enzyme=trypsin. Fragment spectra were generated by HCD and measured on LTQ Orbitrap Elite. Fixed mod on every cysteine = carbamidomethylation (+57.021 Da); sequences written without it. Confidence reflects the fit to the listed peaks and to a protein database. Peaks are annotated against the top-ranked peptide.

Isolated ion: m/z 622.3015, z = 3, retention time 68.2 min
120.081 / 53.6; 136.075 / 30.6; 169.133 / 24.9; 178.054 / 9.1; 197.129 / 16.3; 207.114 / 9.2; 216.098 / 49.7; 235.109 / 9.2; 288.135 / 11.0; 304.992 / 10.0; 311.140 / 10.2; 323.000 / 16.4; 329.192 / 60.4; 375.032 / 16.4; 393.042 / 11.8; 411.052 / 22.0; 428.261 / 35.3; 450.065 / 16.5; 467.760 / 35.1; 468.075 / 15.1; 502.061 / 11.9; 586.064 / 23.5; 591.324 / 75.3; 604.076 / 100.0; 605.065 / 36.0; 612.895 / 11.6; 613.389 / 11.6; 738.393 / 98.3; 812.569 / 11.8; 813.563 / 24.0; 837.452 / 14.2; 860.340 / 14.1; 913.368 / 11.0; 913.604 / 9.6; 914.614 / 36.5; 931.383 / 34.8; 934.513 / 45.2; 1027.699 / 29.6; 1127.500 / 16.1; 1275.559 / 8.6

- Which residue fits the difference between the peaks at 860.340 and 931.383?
  The gap equals 71.043 and corresponds to alanine (A), which has a residue mass of 71.037.

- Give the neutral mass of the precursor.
  With 1.00728 as the proton mass, (m/z − 1.00728) × 3 = 1863.883 Da.

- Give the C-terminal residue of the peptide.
  Arginine [R].

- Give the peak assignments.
  imm(F) (120.08); imm(Y) (136.08); PV-CO internal (169.13); PV internal (197.13); a2 (207.11); b2 (235.11); b3-H2O (288.14); YF internal (311.14); y3 (329.19); y4 (428.26); y8(2+) (467.76); y5 (591.32); y6 (738.39); b7 (860.34); b8-H2O (913.37); b8 (931.38); y8 (934.51); b10 (1127.50)

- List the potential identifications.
  FSAYFDEAPVFYVPGR
Estimated confidence: 0.99